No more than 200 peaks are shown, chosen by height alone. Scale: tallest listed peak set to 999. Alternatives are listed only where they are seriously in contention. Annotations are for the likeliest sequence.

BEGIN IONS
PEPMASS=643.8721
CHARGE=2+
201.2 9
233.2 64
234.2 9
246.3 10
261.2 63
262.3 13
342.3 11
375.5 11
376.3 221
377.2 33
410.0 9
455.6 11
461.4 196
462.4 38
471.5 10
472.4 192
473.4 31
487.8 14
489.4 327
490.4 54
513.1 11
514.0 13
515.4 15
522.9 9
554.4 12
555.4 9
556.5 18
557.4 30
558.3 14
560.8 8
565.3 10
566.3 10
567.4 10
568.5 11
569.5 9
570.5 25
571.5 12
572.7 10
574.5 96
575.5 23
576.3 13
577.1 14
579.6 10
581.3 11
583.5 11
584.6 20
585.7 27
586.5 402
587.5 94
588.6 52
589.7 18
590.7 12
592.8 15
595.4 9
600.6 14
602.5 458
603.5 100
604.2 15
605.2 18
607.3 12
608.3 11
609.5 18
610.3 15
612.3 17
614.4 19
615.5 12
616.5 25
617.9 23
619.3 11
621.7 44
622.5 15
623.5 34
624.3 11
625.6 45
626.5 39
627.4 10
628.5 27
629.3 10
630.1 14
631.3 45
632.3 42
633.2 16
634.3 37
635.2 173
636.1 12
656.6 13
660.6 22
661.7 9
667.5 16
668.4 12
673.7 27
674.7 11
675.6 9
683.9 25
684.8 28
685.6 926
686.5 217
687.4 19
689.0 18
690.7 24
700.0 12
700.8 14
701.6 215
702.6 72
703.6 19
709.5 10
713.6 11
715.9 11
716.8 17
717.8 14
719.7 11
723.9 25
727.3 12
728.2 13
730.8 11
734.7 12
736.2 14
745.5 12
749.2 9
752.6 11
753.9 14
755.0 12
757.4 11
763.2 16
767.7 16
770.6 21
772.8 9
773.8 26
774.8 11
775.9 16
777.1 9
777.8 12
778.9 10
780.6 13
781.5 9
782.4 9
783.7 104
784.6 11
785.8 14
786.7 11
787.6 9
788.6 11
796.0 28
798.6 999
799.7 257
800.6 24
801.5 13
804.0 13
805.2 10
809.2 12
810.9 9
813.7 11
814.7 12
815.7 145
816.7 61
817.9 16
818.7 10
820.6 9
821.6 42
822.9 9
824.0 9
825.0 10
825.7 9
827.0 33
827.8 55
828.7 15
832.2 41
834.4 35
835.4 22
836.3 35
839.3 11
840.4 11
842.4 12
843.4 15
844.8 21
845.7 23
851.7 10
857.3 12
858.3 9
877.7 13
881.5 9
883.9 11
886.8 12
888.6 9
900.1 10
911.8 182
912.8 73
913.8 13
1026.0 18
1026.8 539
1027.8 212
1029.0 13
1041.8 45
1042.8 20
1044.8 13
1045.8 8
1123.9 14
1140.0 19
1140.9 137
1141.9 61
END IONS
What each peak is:
y4+: 472.4
y5+ +N: 586.5
y6+ +V: 685.6
y7+ +I: 798.6
y8+ +I: 911.8
y9+ +D: 1026.8
y10++ +L: 570.5
b3+ +FLD: 376.3
b4+ +I: 489.4
b5+ +I: 602.5
b6+ +V: 701.6
b7+ +N: 815.7
b9+ +PE: 1041.8
b10+ +V: 1140.9
b5-H2O+: 584.6
a4+: 461.4
a5+: 574.5
p-H2O++: 635.2
b3+ isotope: 377.2
y4+ isotope: 473.4
b4+ isotope: 490.4
y5+ isotope: 587.5
b5+ isotope: 603.5
y6+ isotope: 686.5
b6+ isotope: 702.6
y7+ isotope: 799.7
b7+ isotope: 816.7
y9+ isotope: 1027.8
b9+ isotope: 1042.8
b10+ isotope: 1141.9
Candidates:
* FLDIIVNPEVK | almost certain
Mods: none | Formula: C61H99N13O17 | Intensity explained: 68% | Cleavages seen: 9 of 10 | Stretches of unproven order: P8-E9

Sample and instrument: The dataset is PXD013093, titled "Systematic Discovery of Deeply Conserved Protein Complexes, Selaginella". The specimen is from Selaginella moellendorffii. Digested with trypsin. The instrument was Orbitrap Fusion Lumos. The fragment scans are low resolution (about ±0.5 m/z).